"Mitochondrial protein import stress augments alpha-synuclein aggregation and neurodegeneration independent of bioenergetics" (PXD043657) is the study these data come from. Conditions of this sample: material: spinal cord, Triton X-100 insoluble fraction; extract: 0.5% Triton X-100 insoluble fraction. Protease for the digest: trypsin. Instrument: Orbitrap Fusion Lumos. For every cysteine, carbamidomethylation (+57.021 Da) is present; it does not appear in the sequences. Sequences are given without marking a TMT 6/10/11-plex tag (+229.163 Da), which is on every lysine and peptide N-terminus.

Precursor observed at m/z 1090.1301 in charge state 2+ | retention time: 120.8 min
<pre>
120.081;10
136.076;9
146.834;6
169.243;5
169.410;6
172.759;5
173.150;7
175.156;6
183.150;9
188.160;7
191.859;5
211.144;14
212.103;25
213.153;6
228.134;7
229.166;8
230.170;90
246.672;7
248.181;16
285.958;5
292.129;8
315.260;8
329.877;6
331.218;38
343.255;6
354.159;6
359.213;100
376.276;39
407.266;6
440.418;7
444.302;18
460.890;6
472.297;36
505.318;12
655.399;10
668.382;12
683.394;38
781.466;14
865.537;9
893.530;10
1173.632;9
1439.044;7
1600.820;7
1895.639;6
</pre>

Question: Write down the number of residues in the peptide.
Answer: Length: 14 residues.

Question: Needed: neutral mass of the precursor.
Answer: 2178.246 Da, from (m/z − 1.00728) × 2.

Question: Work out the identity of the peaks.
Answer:
ion	m/z
y1	376.28
y2	505.32
y3	668.38
y4	781.47
y7	1173.63
b1	359.21
b2	472.30
b4	683.39
b6	893.53
a1	331.22
a2	444.30
a4	655.40
a6	865.54
internal-LP-CO	183.15
internal-LP	211.14
internal-PN	212.10
internal-YQ	292.13
imm(Y)	136.08
whole tag	230.17

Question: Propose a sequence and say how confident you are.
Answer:
#1 ELPNPLLTYQLYEK: firm, 99%

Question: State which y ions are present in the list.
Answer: y1, y2, y3, y4 and y7.